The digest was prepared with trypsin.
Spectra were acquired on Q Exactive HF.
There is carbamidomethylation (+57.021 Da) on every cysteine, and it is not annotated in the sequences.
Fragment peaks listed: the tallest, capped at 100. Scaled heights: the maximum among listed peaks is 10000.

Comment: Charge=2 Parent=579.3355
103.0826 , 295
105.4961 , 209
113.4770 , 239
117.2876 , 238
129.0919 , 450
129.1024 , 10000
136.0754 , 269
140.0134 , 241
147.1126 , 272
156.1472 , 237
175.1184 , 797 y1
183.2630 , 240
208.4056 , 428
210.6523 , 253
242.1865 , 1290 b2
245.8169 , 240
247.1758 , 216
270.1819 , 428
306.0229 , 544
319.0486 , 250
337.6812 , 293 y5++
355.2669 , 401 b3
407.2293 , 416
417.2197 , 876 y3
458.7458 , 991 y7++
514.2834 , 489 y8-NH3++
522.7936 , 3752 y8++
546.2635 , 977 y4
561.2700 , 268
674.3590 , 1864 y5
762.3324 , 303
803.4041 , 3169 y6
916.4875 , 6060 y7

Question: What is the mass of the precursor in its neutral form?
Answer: (m/z − 1.00728) × 2 = 1156.656 Da.

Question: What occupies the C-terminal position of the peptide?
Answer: Residue: arginine (R).

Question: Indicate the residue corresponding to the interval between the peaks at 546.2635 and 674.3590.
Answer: The gap comes to 128.0955. The residue that fits is lysine (K), residue mass 128.0950.

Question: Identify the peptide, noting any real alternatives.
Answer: IKLEKENQR (prob. 99%)

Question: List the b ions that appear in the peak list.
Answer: b2 and b3.

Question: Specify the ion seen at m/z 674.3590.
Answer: m/z 674.3590: y5, the last 5 residues (KENQR), charge 1+.

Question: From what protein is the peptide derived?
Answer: Protein phosphatase 1 regulatory subunit 21 (PPP1R21, Q6ZMI0), residues 591 to 599.